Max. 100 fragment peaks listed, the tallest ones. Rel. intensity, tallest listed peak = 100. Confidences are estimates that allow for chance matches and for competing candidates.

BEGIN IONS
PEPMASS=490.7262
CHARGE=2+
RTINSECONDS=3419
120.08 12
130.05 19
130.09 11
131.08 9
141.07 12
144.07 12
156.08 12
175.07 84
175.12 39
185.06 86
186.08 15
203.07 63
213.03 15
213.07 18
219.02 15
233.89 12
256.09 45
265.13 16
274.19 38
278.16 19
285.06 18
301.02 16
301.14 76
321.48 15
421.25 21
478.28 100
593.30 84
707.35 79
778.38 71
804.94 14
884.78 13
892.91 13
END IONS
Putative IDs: {"DSANDGFVR": "99%"}
Modified residues: none | Molecular formula: C40H61N13O16 | Mass error: +2.0 ppm | Cleavages seen: 7 of 8 | From protein: Heterogeneous nuclear ribonucleoprotein F (HNRNPF, P52597) | Protein positions: 106-114 | Protein's organism: Homo sapiens | Neutral mass: 979.438 Da | Peptide ends: one end was not made by the enzyme | Order not fixed by the main ion series: D1-S2
Fragment matches: {"478.28": "y4+", "185.06": "b2-H2O+", "593.30": "y5+", "175.07": "a2+", "707.35": "y6+", "778.38": "y7+", "203.07": "b2+", "256.09": "b3-H2O+", "175.12": "y1+", "274.19": "y2+", "421.25": "y3+", "120.08": "imm F"}

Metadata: The sample analysed here came from Homo sapiens. Conditions of this sample: material: serum; depletion: top 12 abundant proteins depleted; extract: Jacalin lectin enrichment (T/Tn glycopeptides), high-pH fractionated. Proteolysis was carried out with trypsin. Run on Orbitrap Fusion, fragmented with HCD.